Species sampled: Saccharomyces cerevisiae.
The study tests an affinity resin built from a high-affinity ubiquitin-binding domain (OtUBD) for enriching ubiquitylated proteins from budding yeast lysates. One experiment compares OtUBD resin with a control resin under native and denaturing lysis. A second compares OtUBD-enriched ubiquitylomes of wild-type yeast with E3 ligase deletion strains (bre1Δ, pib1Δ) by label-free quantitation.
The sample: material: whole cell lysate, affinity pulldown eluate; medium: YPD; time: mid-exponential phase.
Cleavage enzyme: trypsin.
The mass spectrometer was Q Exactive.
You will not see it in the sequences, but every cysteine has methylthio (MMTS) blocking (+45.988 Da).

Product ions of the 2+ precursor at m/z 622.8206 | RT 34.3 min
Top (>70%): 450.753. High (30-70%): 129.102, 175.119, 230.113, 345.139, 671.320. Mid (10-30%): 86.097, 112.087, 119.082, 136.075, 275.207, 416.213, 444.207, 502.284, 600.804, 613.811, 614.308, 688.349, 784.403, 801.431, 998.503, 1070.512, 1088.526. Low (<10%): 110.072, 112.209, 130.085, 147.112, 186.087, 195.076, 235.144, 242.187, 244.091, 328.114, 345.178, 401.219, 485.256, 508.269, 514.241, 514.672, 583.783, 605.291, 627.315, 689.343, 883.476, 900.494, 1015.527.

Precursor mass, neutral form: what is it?
Taking the proton mass 1.00728 off the m/z and then multiplying by 2 gives 1243.627 Da.

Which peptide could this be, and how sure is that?
TQDVLGENGRR
Reliability: 99%

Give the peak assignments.
Imm-L/I at 86.097; Imm-R-NH3 at 112.087; y1 at 175.119; b2 at 230.113; internal-QD at 244.091; b3-NH3 at 328.114; b3 at 345.139; y7(2+) at 401.219; a4 at 416.213; b4 at 444.207; y8(2+) at 450.753; y4-NH3 at 485.256; y4 at 502.284; y9(2+) at 508.269; parent-H2O(2+) at 613.811; b6 at 614.308; y6-NH3 at 671.320; y6 at 688.349; y7-NH3 at 784.403; y7 at 801.431; y8-NH3 at 883.476; y8 at 900.494; y9-NH3 at 998.503; y9 at 1015.527; b10 at 1070.512

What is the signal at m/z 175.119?
m/z 175.119 is labelled y1, which refers to the last residue (R), charge 1+.

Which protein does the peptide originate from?
Small ribosomal subunit protein uS3 (RPS3, P05750), residues 55 to 65.